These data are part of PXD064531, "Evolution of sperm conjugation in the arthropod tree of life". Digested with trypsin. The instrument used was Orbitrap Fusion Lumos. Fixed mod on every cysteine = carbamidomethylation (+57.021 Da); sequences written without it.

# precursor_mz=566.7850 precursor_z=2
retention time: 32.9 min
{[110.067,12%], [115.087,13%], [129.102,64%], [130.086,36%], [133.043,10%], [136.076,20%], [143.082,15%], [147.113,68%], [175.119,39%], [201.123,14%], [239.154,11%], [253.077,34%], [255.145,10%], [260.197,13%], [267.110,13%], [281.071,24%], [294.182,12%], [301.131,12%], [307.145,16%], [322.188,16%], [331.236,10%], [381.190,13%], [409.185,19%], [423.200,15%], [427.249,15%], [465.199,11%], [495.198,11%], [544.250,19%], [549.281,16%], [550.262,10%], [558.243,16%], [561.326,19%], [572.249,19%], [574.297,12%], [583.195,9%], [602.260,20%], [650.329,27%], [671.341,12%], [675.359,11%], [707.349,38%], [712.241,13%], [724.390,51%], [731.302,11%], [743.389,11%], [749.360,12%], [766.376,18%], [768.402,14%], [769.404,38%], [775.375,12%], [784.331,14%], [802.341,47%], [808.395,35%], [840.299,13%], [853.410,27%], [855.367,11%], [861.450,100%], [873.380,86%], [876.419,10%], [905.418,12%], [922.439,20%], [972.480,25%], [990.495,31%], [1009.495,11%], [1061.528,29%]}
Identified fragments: y7 at 861.450 | b8 at 873.380 | y1 at 147.113 | y1-H2O at 129.102 | y6 at 724.390 | b7 at 802.341 | y1-NH3 at 130.086 | y8 at 990.495 | y9 at 1061.528 | y8-H2O at 972.480 | imm(Y) at 136.076 | b4 at 409.185 | a5 at 544.250 | y5 at 561.326 | b5 at 572.249 | b2 at 143.082 | b7-H2O at 784.331 | internal EH at 267.110 | a4 at 381.190 | a2 at 115.087 | y2 at 260.197 | internal HY at 301.131 | b8-H2O at 855.367 | internal YTEA at 465.199 | y3 at 331.236
Peptide matches:
  AAEHYTEAIK (secure)
PTMs: none
Molecular formula: C50H77N13O17
Monoisotopic mass: 1131.5560 Da
Share of listed intensity explained: 53%
Bonds covered: 8 of 9
From protein: STI1 domain-containing protein (g.40124, A0A1B6GES9)
Measured neutral mass: 1131.555 Da
Order not fixed by the main ion series: T6-E7
Looks chimeric with: NPNTGPTNYR, charge 2, m/z 567.27; its peaks: y1 at 175.119 | y5 at 650.329 | y6 at 707.349 | y7 at 808.395 | y8 at 922.439